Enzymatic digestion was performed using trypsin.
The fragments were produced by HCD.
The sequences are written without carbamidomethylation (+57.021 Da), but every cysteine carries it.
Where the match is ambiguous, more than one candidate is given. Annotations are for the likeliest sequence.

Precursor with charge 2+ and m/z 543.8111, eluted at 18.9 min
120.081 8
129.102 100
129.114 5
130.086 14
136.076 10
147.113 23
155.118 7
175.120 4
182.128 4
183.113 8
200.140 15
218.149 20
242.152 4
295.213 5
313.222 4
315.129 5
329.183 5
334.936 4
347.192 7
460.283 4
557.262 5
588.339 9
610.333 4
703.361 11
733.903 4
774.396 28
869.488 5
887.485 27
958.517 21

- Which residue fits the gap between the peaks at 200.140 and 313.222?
  The match is leucine or isoleucine (L/I): gap 113.082, residue mass 113.084.

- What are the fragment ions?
  147.11 [y1 +K], 218.15 [y2 +A], 347.19 [y3 +E], 460.28 [y4 +L], 588.34 [y5 +Q], 703.36 [y6 +D], 774.40 [y7 +A], 887.49 [y8 +I], 958.52 [y9 +A], 200.14 [b2 +KA], 313.22 [b3 +I], 869.49 [b8], 129.10 [y1-H2O], 130.09 [y1-NH3], 329.18 [y3-H2O], 182.13 [b2-H2O], 183.11 [b2-NH3], 295.21 [b3-H2O], 315.13 [int. ADQ]

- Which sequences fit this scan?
  KAIADQLEAK, 99%

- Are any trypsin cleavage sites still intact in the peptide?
  1, namely after K1.